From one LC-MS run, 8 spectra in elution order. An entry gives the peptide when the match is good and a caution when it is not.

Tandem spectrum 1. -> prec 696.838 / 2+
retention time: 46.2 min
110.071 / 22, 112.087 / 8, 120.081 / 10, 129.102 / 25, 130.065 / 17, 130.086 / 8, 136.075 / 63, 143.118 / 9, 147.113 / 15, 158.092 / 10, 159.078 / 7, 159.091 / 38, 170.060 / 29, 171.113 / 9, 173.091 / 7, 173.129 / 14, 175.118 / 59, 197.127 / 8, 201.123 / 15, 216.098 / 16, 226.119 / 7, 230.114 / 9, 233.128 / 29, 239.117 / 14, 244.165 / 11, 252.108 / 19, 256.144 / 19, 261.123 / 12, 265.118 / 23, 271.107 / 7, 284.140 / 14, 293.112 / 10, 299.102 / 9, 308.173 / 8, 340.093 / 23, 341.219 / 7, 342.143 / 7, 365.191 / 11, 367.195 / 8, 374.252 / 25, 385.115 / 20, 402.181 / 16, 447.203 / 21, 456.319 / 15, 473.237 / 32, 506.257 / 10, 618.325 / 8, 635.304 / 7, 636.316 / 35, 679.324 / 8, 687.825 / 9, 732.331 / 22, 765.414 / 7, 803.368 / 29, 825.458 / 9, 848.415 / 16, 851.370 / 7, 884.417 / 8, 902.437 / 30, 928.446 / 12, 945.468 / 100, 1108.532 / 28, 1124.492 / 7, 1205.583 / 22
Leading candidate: WPYPTEEDKAR as its M+1 isotope (0.99)
Backbone bonds with an ion: 7 of 10; Precursor neutral mass: 1391.661 Da (M+1 peak); Residues whose order the peaks leave open: T5-E6, E7-D8, K9-A10
Peak annotations: 112.087 is Imm-R-17 | 136.075 is Imm-Y | 158.092 is y1-17 | 159.091 is Imm-W | 175.118 is y1 | 233.128 is int(PY-28) | 256.144 is a2 | 261.123 is int(PY) | 284.140 is b2 | 374.252 is y3 | 447.203 is b3 | 473.237 is y8^2 | 618.325 is y5 | 687.825 is p-17^2 | 848.415 is y7 | 928.446 is y8-17 | 945.468 is y8 | 1108.532 is y9 | 1205.583 is y10

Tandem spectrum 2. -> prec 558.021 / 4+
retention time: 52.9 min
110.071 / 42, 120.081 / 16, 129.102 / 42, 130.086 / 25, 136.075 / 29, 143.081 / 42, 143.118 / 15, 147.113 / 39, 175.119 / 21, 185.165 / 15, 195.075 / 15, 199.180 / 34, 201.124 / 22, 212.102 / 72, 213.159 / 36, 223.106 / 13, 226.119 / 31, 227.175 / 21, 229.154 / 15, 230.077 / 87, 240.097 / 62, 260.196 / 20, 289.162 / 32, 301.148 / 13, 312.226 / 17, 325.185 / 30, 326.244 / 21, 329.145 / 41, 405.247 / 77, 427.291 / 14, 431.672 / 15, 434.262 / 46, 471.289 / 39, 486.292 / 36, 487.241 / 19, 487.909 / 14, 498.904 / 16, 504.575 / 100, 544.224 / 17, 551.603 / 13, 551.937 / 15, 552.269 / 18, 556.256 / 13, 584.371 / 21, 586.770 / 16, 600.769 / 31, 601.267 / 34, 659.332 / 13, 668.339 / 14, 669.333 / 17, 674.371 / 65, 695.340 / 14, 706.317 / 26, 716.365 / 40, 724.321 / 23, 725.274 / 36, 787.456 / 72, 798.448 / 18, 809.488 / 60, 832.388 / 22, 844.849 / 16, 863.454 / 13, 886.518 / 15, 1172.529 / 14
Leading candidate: IIVTPQESDSYYHYKDNR as its M+1 isotope (0.85)
Backbone bonds with an ion: 7 of 17; Precursor neutral mass: 2228.055 Da (M+1 peak); Residues whose order the peaks leave open: P5-E7, S8-H13, Y14-D16
Peak annotations: 110.071 is Imm-H | 136.075 is Imm-Y | 175.119 is y1 | 199.180 is a2 | 227.175 is b2 | 289.162 is y2 | 326.244 is b3 | 427.291 is b4 | 601.267 is y14^3 | 695.340 is y5 | 724.321 is y11^2

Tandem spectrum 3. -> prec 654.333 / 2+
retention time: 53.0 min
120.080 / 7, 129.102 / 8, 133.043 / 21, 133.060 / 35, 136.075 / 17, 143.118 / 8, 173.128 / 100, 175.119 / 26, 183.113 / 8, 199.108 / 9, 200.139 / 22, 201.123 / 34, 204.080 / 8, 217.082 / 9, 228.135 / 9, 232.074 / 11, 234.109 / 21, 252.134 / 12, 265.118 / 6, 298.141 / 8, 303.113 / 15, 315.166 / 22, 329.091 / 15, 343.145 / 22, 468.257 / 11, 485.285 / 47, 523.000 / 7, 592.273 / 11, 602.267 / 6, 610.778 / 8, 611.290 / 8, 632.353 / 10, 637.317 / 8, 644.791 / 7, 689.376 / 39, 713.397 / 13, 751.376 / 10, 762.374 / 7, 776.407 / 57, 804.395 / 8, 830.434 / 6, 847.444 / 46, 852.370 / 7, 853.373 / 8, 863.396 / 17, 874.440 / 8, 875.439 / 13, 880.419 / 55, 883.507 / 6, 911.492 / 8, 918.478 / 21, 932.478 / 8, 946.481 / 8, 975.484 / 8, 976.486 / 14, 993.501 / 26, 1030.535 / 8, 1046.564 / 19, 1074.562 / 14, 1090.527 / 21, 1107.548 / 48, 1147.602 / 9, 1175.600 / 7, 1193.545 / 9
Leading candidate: SLNIERPTYTN (0.99)
Backbone bonds with an ion: 8 of 10; Precursor neutral mass: 1306.651 Da; Residues whose order the peaks leave open: S1-L2, P7-T8
Peak annotations: 133.060 is y1 | 136.075 is Imm-Y | 173.128 is a2 | 183.113 is b2-18 | 199.108 is int(PT) | 200.139 is int(LN-28) | 201.123 is b2 | 217.082 is y2-17 | 228.135 is int(LN) | 234.109 is y2 | 265.118 is int(TY) | 298.141 is b3-17 | 315.166 is b3 | 713.397 is b6 | 751.376 is y6 | 863.396 is y7-17 | 880.419 is y7 | 883.507 is a8 | 911.492 is b8 | 975.484 is y8-18 | 976.486 is y8-17 | 993.501 is y8 | 1046.564 is a9 | 1074.562 is b9 | 1090.527 is y9-17 | 1107.548 is y9 | 1175.600 is b10

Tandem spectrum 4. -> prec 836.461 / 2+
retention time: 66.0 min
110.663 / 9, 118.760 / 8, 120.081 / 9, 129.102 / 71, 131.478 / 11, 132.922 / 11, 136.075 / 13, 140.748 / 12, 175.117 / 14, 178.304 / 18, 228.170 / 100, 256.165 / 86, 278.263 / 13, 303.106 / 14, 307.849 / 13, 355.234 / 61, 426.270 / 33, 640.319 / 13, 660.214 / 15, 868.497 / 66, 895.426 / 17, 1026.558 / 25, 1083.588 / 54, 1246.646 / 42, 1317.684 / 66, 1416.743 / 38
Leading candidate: (cam)-VVVAYGGTPINQQLR (0.65)
Precursor neutral mass: 1670.907 Da
Peak annotations: 129.102 is a1 | 136.075 is Imm-Y | 175.117 is y1 | 228.170 is a2 | 256.165 is b2 | 355.234 is b3 | 426.270 is b4 | 868.497 is y7 | 1026.558 is y9 | 1083.588 is y10 | 1246.646 is y11 | 1317.684 is y12 | 1416.743 is y13

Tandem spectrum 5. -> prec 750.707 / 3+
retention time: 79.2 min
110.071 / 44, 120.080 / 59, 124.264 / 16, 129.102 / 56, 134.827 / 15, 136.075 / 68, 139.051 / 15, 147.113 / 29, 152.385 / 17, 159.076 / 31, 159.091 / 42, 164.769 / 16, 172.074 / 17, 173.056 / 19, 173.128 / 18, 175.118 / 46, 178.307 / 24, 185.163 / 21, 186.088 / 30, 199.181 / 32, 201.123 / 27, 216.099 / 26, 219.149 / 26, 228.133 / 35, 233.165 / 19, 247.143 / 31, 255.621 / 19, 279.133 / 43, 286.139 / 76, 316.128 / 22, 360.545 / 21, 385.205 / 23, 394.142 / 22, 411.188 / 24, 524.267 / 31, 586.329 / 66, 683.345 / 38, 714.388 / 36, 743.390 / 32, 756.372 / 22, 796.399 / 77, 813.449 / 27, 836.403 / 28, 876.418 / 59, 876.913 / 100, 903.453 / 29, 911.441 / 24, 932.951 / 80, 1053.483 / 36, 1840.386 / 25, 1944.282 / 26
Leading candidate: GDLVIC(cam)PEGTTC(cam)REPYLLR as its M+1 isotope (0.90)
Backbone bonds with an ion: 7 of 18; Precursor neutral mass: 2249.099 Da (M+1 peak); Residues whose order the peaks leave open: G1-D2, P7-E8, G9-L18
Peak annotations: 136.075 is Imm-Y | 173.056 is b2 | 175.118 is y1 | 286.139 is b3 | 385.205 is b4 | 683.345 is y11^2 | 796.399 is y13^2 | 876.418 is y14^2 | 876.913 is y14^2 13C | 932.951 is y15^2

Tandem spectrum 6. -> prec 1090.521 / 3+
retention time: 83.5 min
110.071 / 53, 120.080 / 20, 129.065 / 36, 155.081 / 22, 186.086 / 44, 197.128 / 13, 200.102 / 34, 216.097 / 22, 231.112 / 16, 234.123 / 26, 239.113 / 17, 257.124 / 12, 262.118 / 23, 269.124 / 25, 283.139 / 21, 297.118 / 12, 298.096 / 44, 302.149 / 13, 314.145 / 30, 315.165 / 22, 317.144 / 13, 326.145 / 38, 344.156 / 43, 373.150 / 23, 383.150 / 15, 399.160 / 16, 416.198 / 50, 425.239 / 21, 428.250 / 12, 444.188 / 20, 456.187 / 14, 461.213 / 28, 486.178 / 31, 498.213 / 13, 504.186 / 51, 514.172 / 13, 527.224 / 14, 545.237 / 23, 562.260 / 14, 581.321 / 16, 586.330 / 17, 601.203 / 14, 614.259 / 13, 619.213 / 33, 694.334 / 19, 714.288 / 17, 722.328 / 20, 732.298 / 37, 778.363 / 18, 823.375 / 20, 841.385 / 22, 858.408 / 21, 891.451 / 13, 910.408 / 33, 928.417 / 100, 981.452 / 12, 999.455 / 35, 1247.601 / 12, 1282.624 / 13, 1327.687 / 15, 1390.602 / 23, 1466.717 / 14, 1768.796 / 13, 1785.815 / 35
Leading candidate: GAANFTSQVIIMNHPGQIGNGYAPVLDC(cam)HTS (0.90)
Backbone bonds with an ion: 13 of 30; Precursor neutral mass: 3268.541 Da; Residues whose order the peaks leave open: G1-A2, S7-H14, P15-I18, G19-Y22, P24-V25, H29-S31
Peak annotations: 110.071 is Imm-H | 120.080 is Imm-F | 129.065 is b2 | 155.081 is int(PG) | 186.086 is int(AN) | 197.128 is int(PV) | 200.102 is b3 | 216.097 is int(SQ) | 234.123 is int(NF-28) | 239.113 is int(HT) | 257.124 is int(AAN) | 262.118 is int(NF) | 283.139 is int(PGQ) | 297.118 is b4-17 | 298.096 is int(C(cam)H) | 314.145 is b4 | 315.165 is int(SQV) | 317.144 is int(TSQ) | 326.145 is y3-18 | 344.156 is y3 | 383.150 is int(MNH) | 425.239 is int(PVLD) | 428.250 is int(SQVI) | 444.188 is b5-17 | 461.213 is b5 | 486.178 is y4-18 | 504.186 is y4 | 514.172 is int(DC(cam)HT) | 545.237 is b6-17 | 562.260 is b6 | 601.203 is y5-18 | 619.213 is y5 | 714.288 is y6-18 | 722.328 is int(PVLDC(cam)H) | 732.298 is y6 | 858.408 is b9-18 | 910.408 is y8-18 | 928.417 is y8 | 981.452 is y9-18 | 999.455 is y9 | 1390.602 is y13 | 1466.717 is b14-18 | 1768.796 is y17-17 | 1785.815 is y17

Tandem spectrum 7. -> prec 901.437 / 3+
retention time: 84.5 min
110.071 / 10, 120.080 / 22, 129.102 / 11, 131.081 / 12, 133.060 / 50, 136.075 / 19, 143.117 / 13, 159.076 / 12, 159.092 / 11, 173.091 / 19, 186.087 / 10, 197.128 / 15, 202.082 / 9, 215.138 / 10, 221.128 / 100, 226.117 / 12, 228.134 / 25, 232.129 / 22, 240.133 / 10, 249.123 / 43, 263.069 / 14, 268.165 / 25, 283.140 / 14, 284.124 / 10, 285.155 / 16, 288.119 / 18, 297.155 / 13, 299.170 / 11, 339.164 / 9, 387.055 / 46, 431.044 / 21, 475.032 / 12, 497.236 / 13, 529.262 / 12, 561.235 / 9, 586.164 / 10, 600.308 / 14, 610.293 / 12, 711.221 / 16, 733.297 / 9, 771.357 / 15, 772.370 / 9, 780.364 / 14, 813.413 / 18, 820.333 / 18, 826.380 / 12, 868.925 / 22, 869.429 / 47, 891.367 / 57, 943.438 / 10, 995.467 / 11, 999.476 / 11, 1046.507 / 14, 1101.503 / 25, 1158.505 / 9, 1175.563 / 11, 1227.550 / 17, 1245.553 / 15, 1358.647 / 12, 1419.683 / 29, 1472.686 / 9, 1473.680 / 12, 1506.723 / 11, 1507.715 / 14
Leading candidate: SAEYMTHAPLGSLNSVGGVATEINAVN (0.90)
Backbone bonds with an ion: 11 of 26; Precursor neutral mass: 2701.289 Da; Residues whose order the peaks leave open: S1-A2, Y4-H7, P9-L10, G11-S12, V16-A25
Peak annotations: 110.071 is Imm-H | 131.081 is a2 | 133.060 is y1 | 136.075 is Imm-Y | 159.076 is b2 | 228.134 is int(GVA) | 232.129 is y2 | 268.165 is int(PLG) | 285.155 is y3-18 | 288.119 is b3 | 299.170 is int(INA) | 771.357 is b15-18^2 | 780.364 is b15^2 | 813.413 is y8-18 | 820.333 is b7 | 891.367 is b8 | 1101.503 is b10 | 1227.550 is b12-18 | 1245.553 is b12 | 1358.647 is b13 | 1472.686 is b14 | 1473.680 is b14 13C

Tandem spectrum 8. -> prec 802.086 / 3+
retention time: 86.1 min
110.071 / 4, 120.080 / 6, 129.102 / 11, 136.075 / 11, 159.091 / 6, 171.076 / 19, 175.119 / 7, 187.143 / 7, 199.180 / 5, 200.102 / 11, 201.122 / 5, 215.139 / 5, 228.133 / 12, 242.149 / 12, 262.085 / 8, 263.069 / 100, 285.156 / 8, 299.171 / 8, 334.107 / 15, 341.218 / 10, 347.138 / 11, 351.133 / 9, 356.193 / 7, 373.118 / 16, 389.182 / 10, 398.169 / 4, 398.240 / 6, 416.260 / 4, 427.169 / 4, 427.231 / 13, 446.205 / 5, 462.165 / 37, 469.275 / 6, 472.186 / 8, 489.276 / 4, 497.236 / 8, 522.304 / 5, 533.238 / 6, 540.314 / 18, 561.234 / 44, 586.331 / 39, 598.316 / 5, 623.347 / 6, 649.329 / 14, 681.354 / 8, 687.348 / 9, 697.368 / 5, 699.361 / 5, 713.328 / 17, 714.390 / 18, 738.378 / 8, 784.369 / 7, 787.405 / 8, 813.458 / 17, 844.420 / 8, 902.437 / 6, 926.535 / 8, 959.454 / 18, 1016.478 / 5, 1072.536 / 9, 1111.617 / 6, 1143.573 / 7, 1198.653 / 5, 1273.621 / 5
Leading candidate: AQVVATRSIQGSMLSPNGGSVSTR as its M+1 isotope (0.80)
Precursor neutral mass: 2403.236 Da (M+1 peak)
Peak annotations: 175.119 is y1 | 200.102 is b2 | 299.171 is b3 | 398.240 is b4 | 469.275 is b5 | 813.458 is b8 | 926.535 is b9 | 1111.617 is b11 | 1198.653 is b12

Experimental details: The biological source of the sample is Arabidopsis thaliana. The study asks how blue light intensity reaches the Arabidopsis circadian clock, showing that CRY2 binds the clock protein PRR9 and limits its phosphorylation. Immunoprecipitation-mass spectrometry of PRR9-GFP from blue-light-exposed transgenic seedlings, in biological replicates, was used to map in vivo PRR9 phosphorylation sites. Two-week-old PRR9:PRR9-GFP seedlings, 5 h blue light; GFP-Trap immunoprecipitation, on-bead trypsin digestion; 20 cm EASY-Spray C18 nanoLC, 75 min gradient; Orbitrap Fusion Lumos DDA with HCD; Proteome Discoverer 2.4 with phosphorylation as variable modification. Recorded for this sample: genotype: PRR9:PRR9-GFP transgenic; material: seedlings; treatment: blue light 40 µmol m-2 s-1; time: 5 h blue light from ZT0 (ZT5); medium: MS medium with 3% sucrose; extract: GFP-Trap immunoprecipitation of PRR9-GFP, on-bead trypsin digest. Enzyme used for proteolysis: trypsin. Instrument: Orbitrap Fusion Lumos, HCD.